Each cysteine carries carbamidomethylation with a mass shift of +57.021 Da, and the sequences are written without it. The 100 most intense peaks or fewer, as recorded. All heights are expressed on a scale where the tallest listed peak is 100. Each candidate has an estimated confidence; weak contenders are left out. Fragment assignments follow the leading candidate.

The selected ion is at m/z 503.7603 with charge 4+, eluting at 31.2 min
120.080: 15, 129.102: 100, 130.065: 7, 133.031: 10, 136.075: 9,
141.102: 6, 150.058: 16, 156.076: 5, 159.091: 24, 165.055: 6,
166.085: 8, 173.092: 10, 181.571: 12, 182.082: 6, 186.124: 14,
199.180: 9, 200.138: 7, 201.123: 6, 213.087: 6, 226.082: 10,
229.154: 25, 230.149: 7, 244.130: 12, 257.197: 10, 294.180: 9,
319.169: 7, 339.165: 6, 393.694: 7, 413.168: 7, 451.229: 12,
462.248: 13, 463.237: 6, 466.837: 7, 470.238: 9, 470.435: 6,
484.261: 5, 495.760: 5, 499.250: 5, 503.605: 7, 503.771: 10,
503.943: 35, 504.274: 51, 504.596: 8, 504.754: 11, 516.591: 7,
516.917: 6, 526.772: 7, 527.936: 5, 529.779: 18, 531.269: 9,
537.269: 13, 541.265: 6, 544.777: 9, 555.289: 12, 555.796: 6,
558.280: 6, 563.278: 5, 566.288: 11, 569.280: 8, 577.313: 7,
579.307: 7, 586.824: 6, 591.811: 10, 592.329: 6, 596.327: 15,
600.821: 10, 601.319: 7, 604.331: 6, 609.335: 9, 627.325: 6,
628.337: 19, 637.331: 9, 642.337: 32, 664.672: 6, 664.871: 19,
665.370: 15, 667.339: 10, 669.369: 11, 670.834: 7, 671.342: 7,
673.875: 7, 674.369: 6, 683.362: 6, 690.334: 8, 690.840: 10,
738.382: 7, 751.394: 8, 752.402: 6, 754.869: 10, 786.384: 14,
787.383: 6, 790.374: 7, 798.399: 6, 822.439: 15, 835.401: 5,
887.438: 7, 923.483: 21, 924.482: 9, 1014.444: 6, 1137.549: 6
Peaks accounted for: 120.080: imm(F) | 166.085: y1 | 294.180: y2 | 462.248: y8++ | 499.250: prec-H2O++++ | 555.289: y10++ | 627.325: y12++ | 670.834: y13++ | 671.342: prec+++ | 751.394: y6 | 752.402: y6 isotope | 798.399: b8-H2O | 822.439: y7 | 835.401: y16++ | 923.483: y8 | 924.482: y8 isotope
Best hit: ITKEEASGSSVTAEEAKKF (confidence 90%)
PTMs: none | Monoisotopic mass: 2011.0110 Da | Matched intensity: 14% | Bond coverage: 9 of 18 | Observed mass: 2011.012 Da | Order not fixed by the main ion series: I1-K3, E4-A6, G8-S9, S10-V11, E14-K17

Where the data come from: Taxonomy: Homo sapiens. Proteins were proteolysed with chymotrypsin. Instrument and fragmentation method: Orbitrap Eclipse, HCD.